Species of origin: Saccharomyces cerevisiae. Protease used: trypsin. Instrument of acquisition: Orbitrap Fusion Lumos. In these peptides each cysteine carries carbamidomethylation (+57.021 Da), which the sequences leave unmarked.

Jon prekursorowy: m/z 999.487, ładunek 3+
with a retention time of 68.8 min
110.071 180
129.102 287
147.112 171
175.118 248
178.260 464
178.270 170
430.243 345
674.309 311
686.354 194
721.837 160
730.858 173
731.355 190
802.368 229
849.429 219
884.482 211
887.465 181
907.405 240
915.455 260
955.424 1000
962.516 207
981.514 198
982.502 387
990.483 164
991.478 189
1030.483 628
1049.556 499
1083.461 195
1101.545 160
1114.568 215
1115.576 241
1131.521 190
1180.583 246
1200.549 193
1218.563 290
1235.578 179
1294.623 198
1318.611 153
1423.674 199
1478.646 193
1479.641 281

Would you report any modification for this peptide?
No modification to report.

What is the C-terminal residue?
Lysine, written K.

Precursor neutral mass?
Result 2995.439 Da; calc: (m/z − 1.00728) × 3.

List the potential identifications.
TRSEAEQIDTSKNLENMSIQDTSTVAK
Confidence: 0.99
Alternative assignments: none close

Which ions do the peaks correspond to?
1030.48 -> b9, 1049.56 -> y10, 674.31 -> b6, 1218.56 -> b11, 129.10 -> y1-H2O, 915.46 -> b8, 1180.58 -> y11, 802.37 -> b7, 849.43 -> y8, 962.52 -> y9, 1423.67 -> y13, 1294.62 -> y12, 1200.55 -> b11-H2O, 1131.52 -> b10, 731.36 -> b13(2+)+i, 730.86 -> b13(2+), 147.11 -> y1, 721.84 -> b13-H2O(2+)

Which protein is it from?
Condensin complex subunit 3 (YCG1, Q06680), residues 979 to 1005.

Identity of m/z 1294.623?
The peak at m/z 1294.623 belongs to y12, i.e. the last 12 residues (NMSIQDTSTVAK), charge 1+.